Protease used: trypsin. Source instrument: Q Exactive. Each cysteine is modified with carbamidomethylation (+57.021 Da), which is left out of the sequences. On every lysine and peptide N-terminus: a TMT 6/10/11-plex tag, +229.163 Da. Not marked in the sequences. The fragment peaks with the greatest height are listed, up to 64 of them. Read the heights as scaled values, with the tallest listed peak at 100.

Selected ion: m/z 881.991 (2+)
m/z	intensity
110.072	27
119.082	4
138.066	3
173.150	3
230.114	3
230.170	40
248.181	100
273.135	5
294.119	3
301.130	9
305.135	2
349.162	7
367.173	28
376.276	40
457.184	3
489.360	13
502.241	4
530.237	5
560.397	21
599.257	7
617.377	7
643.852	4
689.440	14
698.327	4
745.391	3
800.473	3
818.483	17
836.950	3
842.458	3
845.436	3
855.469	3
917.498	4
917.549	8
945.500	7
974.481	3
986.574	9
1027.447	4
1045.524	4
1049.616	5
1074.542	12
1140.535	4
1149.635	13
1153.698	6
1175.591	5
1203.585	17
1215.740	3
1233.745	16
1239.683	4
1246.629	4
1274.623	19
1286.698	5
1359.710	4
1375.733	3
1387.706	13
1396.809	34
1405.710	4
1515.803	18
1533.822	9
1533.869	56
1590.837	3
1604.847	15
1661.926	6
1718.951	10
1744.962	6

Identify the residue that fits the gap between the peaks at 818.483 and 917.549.
The gap comes to 99.066. The residue that fits is valine (V), residue mass 99.068.

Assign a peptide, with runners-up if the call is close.
TQHYSVEEAIK, probability 99%

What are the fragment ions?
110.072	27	imm H
119.082	4	?
138.066	3	?
173.150	3	?
230.114	3	?
230.170	40	whole tag
248.181	100	?
273.135	5	?
294.119	3	?
301.130	9	?
305.135	2	?
349.162	7	?
367.173	28	?
376.276	40	y1
457.184	3	?
489.360	13	y2
502.241	4	?
530.237	5	?
560.397	21	y3
599.257	7	?
617.377	7	?
643.852	4	y9-H2O(2+)
689.440	14	y4
698.327	4	?
745.391	3	?
800.473	3	y5-H2O
818.483	17	y5
836.950	3	?
842.458	3	?
845.436	3	?
855.469	3	?
917.498	4	?
917.549	8	y6
945.500	7	b6
974.481	3	?
986.574	9	y7-H2O
1027.447	4	?
1045.524	4	?
1049.616	5	?
1074.542	12	b7
1140.535	4	?
1149.635	13	y8-H2O
1153.698	6	?
1175.591	5	a8
1203.585	17	b8
1215.740	3	?
1233.745	16	?
1239.683	4	?
1246.629	4	a9
1274.623	19	b9
1286.698	5	y9-H2O
1359.710	4	a10
1375.733	3	?
1387.706	13	b10
1396.809	34	?
1405.710	4	?
1515.803	18	?
1533.822	9	?
1533.869	56	?
1590.837	3	?
1604.847	15	?
1661.926	6	?
1718.951	10	?
1744.962	6	?

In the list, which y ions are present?
y1, y2, y3, y4, y5 and y6.

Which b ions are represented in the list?
b6, b7, b8, b9 and b10.